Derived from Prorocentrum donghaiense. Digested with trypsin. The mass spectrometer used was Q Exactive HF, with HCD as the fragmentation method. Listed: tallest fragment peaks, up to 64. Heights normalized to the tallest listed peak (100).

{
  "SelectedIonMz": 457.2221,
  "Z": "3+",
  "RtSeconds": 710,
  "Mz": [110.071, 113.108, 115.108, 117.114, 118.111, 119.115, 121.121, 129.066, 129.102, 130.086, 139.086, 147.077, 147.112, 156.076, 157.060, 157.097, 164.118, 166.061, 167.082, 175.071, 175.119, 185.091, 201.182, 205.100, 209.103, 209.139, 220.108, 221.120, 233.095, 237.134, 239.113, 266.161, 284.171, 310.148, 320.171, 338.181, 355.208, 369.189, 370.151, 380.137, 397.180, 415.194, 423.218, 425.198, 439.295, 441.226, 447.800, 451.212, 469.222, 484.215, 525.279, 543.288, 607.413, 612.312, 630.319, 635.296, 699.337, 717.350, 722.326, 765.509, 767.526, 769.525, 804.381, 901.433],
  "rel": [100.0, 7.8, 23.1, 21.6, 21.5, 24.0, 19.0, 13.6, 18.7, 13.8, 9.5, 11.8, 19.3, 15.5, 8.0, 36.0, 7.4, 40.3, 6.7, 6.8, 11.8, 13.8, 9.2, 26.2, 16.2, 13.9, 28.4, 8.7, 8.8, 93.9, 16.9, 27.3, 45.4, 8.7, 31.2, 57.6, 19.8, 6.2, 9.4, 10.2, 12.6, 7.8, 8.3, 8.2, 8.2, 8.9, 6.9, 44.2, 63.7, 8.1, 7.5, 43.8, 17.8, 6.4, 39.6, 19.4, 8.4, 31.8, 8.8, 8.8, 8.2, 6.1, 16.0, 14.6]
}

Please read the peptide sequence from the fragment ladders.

Precursor at m/z 457.2221 and 3+, hence neutral mass 1368.644 Da.

Start at 19.018 (water plus a proton) and follow the y series from the C-terminus:
y1 147.112: +128.094 = K
y2 284.171: +137.059 = H
y3 355.208: +71.037 = A
y5 543.288: +188.080 = a gap, perhaps G + M, or S + T
y6 630.319: +87.031 = S
y7 717.350: +87.031 = S
y8 804.381: +87.031 = S
y9 901.433: +97.052 = P
Beyond the last y ion, up to the whole peptide (MH+): 468.22 = an unread stretch

Reading the b ions from the N-terminus, with a proton (1.007) as the start:
b2 237.134: +236.127 = a gap, perhaps H + V
b3 338.181: +101.047 = T
b4 469.222: +131.041 = M

Sequence with mass gaps: (236.127 Da)TMPSSS(188.080 Da)AHK.

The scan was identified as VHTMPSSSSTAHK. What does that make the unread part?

236.127 Da is VH, whose residues add up to 236.127.
188.080 Da is ST, whose residues add up to 188.080.
The peptide's calculated mass is 1368.646 Da.

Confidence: 99%
Labelled peaks: imm. H 110.071 | y1-H2O+ 129.102 | y1-NH3+ 130.086 | int(SS-CO) 147.077 | y1+ 147.112 | int(SS-H2O) 157.060 | int(PS-CO) 157.097 | int(PS-H2O) 167.082 | int(SS) 175.071 | int(PS) 185.091 | int(TM-CO) 205.100 | int(AH) 209.103 | a2+ 209.139 | int(TM) 233.095 | b2+ 237.134 | int(HT) 239.113 | y2-H2O+ 266.161 | y2+ 284.171 | int(TAH) 310.148 | b3-H2O+ 320.171 | b3+ 338.181 | y3+ 355.208 | int(HTM) 370.151 | int(STAH) 397.180 | a4+ 441.226 | b4+ 469.222 | y5-H2O+ 525.279 | y5+ 543.288 | y6-H2O+ 612.312 | y6+ 630.319 | b6-H2O+ 635.296 | y7-H2O+ 699.337 | y7+ 717.350 | b7-H2O+ 722.326 | y8+ 804.381 | y9+ 901.433